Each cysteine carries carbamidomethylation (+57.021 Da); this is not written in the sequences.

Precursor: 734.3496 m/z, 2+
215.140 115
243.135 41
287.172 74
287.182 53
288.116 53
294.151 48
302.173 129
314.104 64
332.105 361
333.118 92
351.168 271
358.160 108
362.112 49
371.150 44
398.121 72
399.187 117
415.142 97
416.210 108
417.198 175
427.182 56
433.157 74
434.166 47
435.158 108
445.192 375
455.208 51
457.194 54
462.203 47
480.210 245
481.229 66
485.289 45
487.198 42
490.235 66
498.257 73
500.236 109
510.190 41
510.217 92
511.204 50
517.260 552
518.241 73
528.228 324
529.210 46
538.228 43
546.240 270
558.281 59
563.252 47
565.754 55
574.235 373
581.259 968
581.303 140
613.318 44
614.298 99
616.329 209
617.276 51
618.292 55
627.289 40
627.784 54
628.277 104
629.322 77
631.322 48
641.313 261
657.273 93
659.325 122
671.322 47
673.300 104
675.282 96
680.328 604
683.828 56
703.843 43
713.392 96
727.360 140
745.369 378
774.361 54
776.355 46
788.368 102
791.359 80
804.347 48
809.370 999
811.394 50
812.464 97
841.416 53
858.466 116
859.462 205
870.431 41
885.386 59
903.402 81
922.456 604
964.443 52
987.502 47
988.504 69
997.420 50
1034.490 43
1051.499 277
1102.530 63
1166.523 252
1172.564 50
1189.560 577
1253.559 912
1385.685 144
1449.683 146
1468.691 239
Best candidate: TISDELEVTEGM[Oxidation]K
Confidence: 99%
Not ruled out: none
Molecular formula: C60H102N14O26S | Precursor error: +2.5 ppm | Matched intensity: 64% | Bonds covered: 11 of 12 | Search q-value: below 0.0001 | Taxon: Schizosaccharomyces pombe | Neutral mass: 1466.685 Da
Annotation: y7 (809.37), y5 (581.26), y11 (1253.56), y6 (680.33), y8 (922.46), y11-CH4SO (1189.56), y5-CH4SO (517.26), y7-CH4SO (745.37), internal-ISDE (445.19), b5-H2O (528.23), y9 (1051.50), y3 (351.17), b5 (546.24), b6-H2O (641.31), y10 (1166.52), y4 (480.21), y6-CH4SO (616.33), b4 (417.20), b3 (302.17), b6 (659.33), b4-H2O (399.19), b2 (215.14), internal-DEL (358.16), internal-TEGM[Oxidation] (435.16), b7 (788.37), y7-H2O (791.36), y3-CH4SO (287.17), y10-CH4SO (1102.53), y12^2+ (683.83), y2 (294.15), y9-CH4SO (987.50), y4-H2O (462.20), y5-H2O (563.25), internal-EL (243.14), y11^2+ (627.29)

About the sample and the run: The sample material stems from Schizosaccharomyces pombe 927. The peptides result from digestion with trypsin. The instrument used was timsTOF Pro.